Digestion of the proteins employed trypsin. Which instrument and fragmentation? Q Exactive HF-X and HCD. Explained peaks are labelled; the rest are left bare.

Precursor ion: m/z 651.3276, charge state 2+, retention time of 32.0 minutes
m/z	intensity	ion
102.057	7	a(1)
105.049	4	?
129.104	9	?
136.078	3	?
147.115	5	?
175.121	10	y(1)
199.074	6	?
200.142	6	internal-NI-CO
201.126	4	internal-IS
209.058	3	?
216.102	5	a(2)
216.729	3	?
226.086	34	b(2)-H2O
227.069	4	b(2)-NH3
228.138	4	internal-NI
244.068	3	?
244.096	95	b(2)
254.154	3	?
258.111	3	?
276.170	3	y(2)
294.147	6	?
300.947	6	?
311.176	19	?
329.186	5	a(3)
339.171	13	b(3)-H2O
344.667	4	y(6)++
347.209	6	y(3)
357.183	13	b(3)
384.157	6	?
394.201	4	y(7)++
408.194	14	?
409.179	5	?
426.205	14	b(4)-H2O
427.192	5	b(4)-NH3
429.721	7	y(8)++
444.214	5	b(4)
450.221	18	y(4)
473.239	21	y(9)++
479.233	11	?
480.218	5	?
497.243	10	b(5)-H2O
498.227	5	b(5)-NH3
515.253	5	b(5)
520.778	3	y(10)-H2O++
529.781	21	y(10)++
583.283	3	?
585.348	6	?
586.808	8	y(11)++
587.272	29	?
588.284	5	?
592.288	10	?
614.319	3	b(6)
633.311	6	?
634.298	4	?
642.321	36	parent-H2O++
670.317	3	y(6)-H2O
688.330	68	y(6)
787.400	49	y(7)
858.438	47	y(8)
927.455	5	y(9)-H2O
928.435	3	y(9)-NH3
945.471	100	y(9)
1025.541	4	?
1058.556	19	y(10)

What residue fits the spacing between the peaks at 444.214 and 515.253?
The difference is 71.039, which corresponds to alanine (A), residue mass 71.037.

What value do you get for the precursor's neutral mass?
With 1.00728 as the proton mass, (m/z − 1.00728) × 2 = 1300.641 Da.

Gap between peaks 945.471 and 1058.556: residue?
It works out to 113.085, which fits leucine or isoleucine (L/I) (residue mass 113.084).

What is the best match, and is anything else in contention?
ENISAVTHCATR, 99%

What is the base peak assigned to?
Ion: y(9). m/z: 945.471. Corresponds to the last 9 residues (SAVTHCATR), charge 1+.

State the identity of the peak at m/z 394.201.
The signal at m/z 394.201 is annotated y(7)++: the last 7 residues (VTHCATR), charge 2+.